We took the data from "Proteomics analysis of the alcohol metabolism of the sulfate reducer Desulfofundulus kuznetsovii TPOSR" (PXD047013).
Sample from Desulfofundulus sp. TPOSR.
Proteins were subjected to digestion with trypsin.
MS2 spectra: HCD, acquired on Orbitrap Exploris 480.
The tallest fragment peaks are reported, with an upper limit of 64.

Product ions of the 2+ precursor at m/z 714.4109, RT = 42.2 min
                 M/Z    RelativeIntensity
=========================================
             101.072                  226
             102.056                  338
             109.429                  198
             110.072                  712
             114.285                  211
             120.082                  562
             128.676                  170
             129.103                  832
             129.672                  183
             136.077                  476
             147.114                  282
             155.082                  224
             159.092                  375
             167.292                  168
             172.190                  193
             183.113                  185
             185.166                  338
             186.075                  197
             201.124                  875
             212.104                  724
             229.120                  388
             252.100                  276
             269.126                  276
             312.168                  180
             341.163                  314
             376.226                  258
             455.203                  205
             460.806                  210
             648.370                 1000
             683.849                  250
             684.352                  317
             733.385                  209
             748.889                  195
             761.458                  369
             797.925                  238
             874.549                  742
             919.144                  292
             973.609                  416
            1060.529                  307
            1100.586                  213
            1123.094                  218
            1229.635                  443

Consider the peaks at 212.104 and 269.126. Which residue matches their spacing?
For a gap of 57.022, the match is glycine (G), with residue mass 57.021.

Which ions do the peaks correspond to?
147.11: y1 +K; 648.37: y6; 761.46: y7 +L; 874.55: y8 +I; 973.61: y9 +V; 212.10: b2 +NP; 269.13: b3 +G; 455.20: b4 +W; 129.10: y1-H2O; 252.10: b3-NH3; 341.16: int. PGW; 136.08: immonium Y; 159.09: immonium W

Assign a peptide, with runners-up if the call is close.
NPGWVILPGLAYK, probability 99%